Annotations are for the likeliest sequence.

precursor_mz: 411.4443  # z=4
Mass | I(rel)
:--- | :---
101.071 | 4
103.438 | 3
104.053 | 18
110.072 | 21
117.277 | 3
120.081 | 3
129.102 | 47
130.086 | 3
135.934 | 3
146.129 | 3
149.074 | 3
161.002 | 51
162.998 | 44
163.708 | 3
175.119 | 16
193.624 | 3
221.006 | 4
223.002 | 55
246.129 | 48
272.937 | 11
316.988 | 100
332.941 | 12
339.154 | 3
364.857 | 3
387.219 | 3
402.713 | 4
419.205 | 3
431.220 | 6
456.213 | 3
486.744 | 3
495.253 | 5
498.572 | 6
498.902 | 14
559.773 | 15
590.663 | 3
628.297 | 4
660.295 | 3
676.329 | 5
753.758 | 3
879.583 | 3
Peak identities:
| m/z | ion |
|---|---|
| 175.119 | y1 +R |
| 246.129 | y3²⁺ +C(+57.02)R |
| 431.220 | y7²⁺ |
| 495.253 | y8²⁺ +Q |
| 559.773 | y9²⁺ +E |
| 628.297 | y10²⁺ +H |
| 419.205 | y10³⁺ |
| 660.295 | y5-NH3 |
| 486.744 | y8-NH3²⁺ |
| 101.071 | imm Q |
| 104.053 | imm M |
| 110.072 | imm H |
Proposed peptide: MQQHEQALADC(+57.02)RR, 99%
Modifications: carbamidomethylation on C11
Formula: C64H107N25O22S2
Theoretical neutral mass: 1641.7464 Da
Precursor mass error: +1.0 ppm
Bond coverage: 6 of 12
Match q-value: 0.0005
From protein: E3 ubiquitin-protein ligase CHIP (STUB1, Q9UNE7)
Protein positions: 73-85
Precursor neutral mass: 1641.748 Da

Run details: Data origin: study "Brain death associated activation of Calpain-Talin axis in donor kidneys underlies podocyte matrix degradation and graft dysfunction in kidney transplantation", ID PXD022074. Organism: Homo sapiens. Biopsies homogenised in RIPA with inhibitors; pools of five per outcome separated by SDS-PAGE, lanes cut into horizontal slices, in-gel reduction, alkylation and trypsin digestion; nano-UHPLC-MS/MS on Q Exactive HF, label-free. Sample details: run type: fraction series; material: kidney cortex biopsy, pooled; fraction: gel slice 17. The peptides come from proteins digested with trypsin. Analysis was carried out on Q Exactive HF.